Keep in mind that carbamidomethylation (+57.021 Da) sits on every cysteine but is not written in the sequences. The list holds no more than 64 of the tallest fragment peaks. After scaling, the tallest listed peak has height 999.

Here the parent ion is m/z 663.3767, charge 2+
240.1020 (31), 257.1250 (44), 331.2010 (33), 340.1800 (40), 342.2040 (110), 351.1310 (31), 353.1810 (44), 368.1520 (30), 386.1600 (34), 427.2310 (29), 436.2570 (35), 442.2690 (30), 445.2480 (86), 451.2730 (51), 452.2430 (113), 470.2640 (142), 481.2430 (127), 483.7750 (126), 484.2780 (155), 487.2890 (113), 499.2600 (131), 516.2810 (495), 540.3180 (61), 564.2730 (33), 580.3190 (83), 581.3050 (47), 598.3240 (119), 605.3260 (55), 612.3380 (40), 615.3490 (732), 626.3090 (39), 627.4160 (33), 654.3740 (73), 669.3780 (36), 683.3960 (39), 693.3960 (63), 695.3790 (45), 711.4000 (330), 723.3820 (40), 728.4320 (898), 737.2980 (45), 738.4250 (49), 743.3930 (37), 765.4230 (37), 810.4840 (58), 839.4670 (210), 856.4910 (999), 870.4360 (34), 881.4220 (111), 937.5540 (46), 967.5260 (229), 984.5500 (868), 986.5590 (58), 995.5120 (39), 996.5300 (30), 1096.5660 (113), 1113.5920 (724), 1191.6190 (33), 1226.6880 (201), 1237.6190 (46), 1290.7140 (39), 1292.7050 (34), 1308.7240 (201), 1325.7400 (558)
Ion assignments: [(331.2010, "y3 +SPK"), (445.2480, "y4 +N"), (516.2810, "y5 +A"), (615.3490, "y6 +V"), (728.4320, "y7 +I"), (856.4910, "y8 +Q"), (984.5500, "y9 +Q"), (1113.5920, "y10 +E"), (1226.6880, "y11 +L"), (342.2040, "b3 +VLE"), (470.2640, "b4 +Q"), (598.3240, "b5 +Q"), (711.4000, "b6 +I"), (810.4840, "b7 +V"), (427.2310, "y4-H2O"), (499.2600, "y5-NH3"), (839.4670, "y8-NH3"), (967.5260, "y9-NH3"), (483.7750, "y9-H2O 2+"), (1096.5660, "y10-NH3"), (605.3260, "y11-NH3 2+"), (580.3190, "b5-H2O"), (581.3050, "b5-NH3"), (693.3960, "b6-H2O"), (442.2690, "a4"), (654.3740, "parent-H2O 2+"), (257.1250, "internal QQ"), (484.2780, "y9-H2O 2+ 13C")]
Interpretation: VLEQQIVANSPK
Estimated confidence: confident, 99%
Alternatives: none found
PTMs: none | Molecular formula: C58H100N16O19 | Calculated mass: 1324.7351 Da | Precursor mass error: +2.9 ppm | Backbone bonds with an ion: 9 of 11 | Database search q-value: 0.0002 | Protein match: Mitochondrial pyruvate carrier (AM587_10014612, W2LVE9) | Residues: 13-24 | Precursor neutral mass: 1324.739 Da | Residues the ladder does not order: S10-K12

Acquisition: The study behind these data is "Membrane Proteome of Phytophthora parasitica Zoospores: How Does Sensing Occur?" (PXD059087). The sample comes from Phytophthora nicotianae. Conditions of this sample: material: zoospore flagella membrane fraction; time: zoospore stage; medium: V8 liquid medium, then 2% water agar for 7 days, zoospores released in water; extract: membrane-enriched (Mem-PER), SDS-PAGE gel band in-gel tryptic digest. The peptides come from proteins digested with trypsin. The instrument used was timsTOF Pro.